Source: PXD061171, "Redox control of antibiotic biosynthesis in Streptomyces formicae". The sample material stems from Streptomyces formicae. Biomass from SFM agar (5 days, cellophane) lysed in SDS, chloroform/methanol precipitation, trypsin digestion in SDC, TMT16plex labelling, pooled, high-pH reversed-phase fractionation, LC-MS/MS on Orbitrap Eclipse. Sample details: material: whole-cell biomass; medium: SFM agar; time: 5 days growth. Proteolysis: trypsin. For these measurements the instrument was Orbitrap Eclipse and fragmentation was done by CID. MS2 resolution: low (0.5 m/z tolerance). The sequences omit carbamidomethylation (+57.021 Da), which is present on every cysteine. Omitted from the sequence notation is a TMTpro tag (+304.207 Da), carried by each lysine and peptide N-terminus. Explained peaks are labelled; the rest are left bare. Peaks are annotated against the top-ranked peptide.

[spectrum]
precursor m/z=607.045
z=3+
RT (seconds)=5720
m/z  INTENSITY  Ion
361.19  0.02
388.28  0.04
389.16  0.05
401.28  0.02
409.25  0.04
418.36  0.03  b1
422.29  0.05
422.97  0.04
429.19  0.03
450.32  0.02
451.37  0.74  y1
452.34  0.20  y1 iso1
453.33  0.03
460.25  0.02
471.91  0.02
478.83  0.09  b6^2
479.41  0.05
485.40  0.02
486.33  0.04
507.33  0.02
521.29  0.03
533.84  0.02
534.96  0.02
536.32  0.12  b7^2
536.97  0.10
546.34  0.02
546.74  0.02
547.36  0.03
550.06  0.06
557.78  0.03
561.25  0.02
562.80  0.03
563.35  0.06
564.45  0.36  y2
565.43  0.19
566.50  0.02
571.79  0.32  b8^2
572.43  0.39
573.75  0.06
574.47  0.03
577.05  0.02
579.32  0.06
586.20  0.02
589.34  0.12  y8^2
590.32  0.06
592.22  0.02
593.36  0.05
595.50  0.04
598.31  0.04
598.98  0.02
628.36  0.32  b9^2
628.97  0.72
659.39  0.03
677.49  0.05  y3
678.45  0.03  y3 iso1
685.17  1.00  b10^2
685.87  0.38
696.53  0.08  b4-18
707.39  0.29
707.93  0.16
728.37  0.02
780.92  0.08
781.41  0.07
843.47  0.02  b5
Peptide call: LPQAELDALLK (confidence 98%)
PTMs: only the fixed ones; Share of listed intensity explained: 49%; Bond coverage: 8 of 10; From protein: Probable phosphoketolase (KY5_7543c, A0A291QLH4); Location: 212-222; Taxon: Streptomyces formicae; Measured neutral mass: 1818.113 Da; Stretches of unproven order: P2-Q3, A4-E5